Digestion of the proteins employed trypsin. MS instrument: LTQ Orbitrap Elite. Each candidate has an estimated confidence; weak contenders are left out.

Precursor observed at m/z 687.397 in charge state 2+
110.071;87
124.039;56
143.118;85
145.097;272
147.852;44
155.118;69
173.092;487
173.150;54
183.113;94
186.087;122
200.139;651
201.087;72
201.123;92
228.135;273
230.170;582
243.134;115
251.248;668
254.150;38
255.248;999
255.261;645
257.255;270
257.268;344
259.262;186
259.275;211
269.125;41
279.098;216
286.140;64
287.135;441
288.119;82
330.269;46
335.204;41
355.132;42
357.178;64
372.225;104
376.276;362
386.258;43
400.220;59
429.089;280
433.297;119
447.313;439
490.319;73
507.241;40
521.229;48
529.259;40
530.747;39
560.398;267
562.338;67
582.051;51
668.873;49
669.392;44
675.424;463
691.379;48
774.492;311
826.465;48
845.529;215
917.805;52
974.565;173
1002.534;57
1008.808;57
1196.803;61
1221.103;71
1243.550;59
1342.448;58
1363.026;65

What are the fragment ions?
| m/z | ion |
|---|---|
| 376.276 | y1 +K(tmt) |
| 447.313 | y2 +A |
| 560.398 | y3 +L |
| 675.424 | y4 +D |
| 774.492 | y5 +V |
| 845.529 | y6 +A |
| 974.565 | y7 +E |
| 173.092 | b2 +TA |
| 287.135 | b3 +N |
| 400.220 | b4 +I |
| 529.259 | b5 +E |
| 269.125 | b3-H2O |
| 145.097 | a2 |
| 372.225 | a4 |
| 286.140 | AVD internal |
| 357.178 | NIE internal |
| 230.170 | tag ion |

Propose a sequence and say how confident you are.
TANIEAVDLAK(tmt) (confident)